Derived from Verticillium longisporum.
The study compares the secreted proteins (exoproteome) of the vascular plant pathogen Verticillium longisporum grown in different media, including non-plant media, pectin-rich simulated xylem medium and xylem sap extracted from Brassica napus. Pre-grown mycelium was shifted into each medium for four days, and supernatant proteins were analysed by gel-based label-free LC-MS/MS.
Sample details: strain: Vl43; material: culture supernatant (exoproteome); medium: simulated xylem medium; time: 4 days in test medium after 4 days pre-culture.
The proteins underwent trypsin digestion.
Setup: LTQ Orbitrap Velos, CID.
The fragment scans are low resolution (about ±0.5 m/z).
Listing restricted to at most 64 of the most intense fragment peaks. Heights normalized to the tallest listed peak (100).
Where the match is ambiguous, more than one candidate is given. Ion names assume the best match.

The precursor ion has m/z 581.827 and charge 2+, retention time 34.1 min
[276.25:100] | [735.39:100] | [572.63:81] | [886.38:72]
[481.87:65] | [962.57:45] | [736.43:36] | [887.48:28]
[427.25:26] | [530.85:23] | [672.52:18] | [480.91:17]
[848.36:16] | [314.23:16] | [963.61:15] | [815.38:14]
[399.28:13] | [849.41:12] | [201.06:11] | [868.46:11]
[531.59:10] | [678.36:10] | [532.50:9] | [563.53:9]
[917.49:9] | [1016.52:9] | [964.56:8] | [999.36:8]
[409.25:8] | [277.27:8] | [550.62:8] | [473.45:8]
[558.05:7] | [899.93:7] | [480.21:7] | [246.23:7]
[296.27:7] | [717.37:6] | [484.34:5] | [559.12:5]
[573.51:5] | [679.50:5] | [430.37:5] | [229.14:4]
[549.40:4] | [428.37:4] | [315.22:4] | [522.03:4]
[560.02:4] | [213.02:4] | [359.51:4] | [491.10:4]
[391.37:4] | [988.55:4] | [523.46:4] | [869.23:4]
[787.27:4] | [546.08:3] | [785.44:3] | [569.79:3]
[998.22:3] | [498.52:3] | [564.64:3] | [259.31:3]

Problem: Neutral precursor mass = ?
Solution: 1161.639 Da = 2 × (m/z − 1.00728).

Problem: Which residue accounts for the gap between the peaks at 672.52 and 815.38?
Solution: Observed difference: 142.86. Matching residue: glutamate (E) with methylation. Residue mass: 143.06.

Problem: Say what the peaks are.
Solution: 201.06 -> b2 | 229.14 -> y2-NH3 | 246.23 -> y2 | 399.28 -> y7-H2O^2 | 430.37 -> y4 | 481.87 -> y8^2 | 491.10 -> b4 | 572.63 -> p-H2O^2 | 672.52 -> y6 | 787.27 -> b7-NH3 | 815.38 -> y7 | 917.49 -> b8 | 962.57 -> y8 | 963.61 -> y8 13C | 988.55 -> a9 | 1016.52 -> b9

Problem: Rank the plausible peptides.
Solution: {"VTFE(+14.02)NQALVK": "90%"}

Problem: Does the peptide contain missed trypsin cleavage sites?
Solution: None present.